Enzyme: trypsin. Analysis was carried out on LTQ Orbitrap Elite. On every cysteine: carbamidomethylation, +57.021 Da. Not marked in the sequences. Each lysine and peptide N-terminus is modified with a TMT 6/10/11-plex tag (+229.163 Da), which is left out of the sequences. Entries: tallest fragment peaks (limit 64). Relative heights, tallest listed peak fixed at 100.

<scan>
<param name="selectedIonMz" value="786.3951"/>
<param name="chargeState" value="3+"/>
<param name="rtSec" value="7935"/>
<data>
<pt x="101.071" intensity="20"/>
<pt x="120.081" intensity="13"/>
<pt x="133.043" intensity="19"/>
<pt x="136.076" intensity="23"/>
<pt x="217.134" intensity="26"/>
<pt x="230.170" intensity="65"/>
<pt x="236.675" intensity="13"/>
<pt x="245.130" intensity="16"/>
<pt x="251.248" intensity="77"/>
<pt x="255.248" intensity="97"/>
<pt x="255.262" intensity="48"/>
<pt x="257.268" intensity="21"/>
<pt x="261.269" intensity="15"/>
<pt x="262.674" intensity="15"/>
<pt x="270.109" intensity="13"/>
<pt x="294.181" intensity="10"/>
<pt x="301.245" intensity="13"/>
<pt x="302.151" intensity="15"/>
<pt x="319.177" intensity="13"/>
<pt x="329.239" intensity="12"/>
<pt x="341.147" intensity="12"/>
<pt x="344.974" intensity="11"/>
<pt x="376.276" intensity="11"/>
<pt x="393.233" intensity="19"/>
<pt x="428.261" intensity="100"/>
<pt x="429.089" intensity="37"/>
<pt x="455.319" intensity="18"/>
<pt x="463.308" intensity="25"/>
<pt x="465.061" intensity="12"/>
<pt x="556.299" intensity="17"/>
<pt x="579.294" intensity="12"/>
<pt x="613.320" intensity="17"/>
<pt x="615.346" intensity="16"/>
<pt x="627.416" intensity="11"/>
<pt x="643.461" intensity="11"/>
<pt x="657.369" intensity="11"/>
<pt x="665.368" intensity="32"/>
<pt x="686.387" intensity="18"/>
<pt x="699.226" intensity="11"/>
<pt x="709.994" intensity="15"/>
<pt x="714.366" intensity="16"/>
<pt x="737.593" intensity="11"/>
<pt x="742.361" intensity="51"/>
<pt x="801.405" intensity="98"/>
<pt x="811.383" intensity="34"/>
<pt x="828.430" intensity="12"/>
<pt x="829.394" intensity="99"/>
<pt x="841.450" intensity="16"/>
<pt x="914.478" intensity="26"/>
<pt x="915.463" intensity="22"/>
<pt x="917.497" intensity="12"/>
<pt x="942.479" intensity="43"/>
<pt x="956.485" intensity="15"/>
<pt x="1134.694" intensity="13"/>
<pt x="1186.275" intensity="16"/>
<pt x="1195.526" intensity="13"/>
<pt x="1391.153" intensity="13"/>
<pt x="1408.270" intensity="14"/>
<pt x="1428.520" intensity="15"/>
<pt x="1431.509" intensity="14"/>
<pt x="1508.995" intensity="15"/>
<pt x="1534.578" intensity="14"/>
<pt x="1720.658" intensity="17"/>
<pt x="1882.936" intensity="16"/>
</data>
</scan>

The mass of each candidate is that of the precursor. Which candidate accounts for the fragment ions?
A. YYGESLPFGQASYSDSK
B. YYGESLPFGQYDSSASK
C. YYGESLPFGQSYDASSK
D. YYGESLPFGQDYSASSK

Candidate A.

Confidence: very strong
Identified fragments: immonium Q (101.071); immonium F (120.081); immonium Y (136.076); whole tag (230.170); internal PFG (302.151); y(1) (376.276); b(1) (393.233); y(2) (463.308); b(2) (556.299); b(3) (613.320); y(4) (665.368); a(4) (714.366); b(4) (742.361); b(5)-H2O (811.383); y(5) (828.430); b(5) (829.394); a(6) (914.478); y(6) (915.463); b(6) (942.479)